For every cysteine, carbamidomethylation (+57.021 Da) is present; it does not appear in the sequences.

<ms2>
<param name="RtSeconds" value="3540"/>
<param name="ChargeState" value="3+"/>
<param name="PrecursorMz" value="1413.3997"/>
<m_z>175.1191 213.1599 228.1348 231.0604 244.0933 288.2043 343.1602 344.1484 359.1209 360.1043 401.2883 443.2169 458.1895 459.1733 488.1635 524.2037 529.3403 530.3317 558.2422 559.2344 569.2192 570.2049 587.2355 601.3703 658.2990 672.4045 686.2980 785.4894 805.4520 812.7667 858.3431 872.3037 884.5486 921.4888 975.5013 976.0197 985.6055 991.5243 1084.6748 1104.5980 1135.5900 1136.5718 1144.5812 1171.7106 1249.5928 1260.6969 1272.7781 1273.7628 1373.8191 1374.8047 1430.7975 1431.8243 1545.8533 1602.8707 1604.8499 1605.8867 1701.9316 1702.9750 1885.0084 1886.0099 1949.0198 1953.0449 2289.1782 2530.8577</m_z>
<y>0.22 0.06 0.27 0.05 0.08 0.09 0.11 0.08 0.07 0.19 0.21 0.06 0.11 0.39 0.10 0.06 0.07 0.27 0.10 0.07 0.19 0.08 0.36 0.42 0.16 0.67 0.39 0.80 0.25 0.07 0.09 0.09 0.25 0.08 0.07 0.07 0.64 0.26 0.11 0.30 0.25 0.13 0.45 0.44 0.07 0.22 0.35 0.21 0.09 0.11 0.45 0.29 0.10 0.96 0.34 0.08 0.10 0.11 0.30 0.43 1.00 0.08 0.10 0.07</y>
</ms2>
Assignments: {"175.12": "y1", "213.16": "int. VL", "228.13": "b4(2+)", "231.06": "int. DD", "244.09": "int. QD", "288.20": "y2", "343.16": "int. VQD", "344.15": "int. DEV", "359.12": "int. QDD", "360.10": "int. DDE", "401.29": "y3", "458.19": "int. VQDD", "459.17": "int. DDEV", "488.16": "int. QDDE", "530.33": "y4", "601.37": "y5", "672.40": "y6", "785.49": "y7", "884.55": "y8", "976.02": "b18(2+)", "985.61": "y9", "1084.67": "y10", "1135.59": "y22-H2O(2+)", "1144.58": "y22(2+)", "1171.71": "y11", "1373.82": "y13", "1545.85": "y15", "1602.87": "y16", "1701.93": "y17"}
Matches:
  (ac)-KNIGVDNPAAKVLVDMSRVQDDEVGDGTTSVTVLAAELLR	90%
Chemical formula: C180H305N51O64S
Precursor error: -3.0 ppm
Matched intensity: 52%
Protein match: T-complex protein 1 subunit beta (CCT2, P78371)
Location: 72-111
Organism: Homo sapiens
Measured neutral mass: 4237.177 Da
Order not fixed by the main ion series: K1-G4, V5-R18, V19-E23, D26-G27

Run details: The sample under study is from Homo sapiens. The experiment used HCD for fragmentation.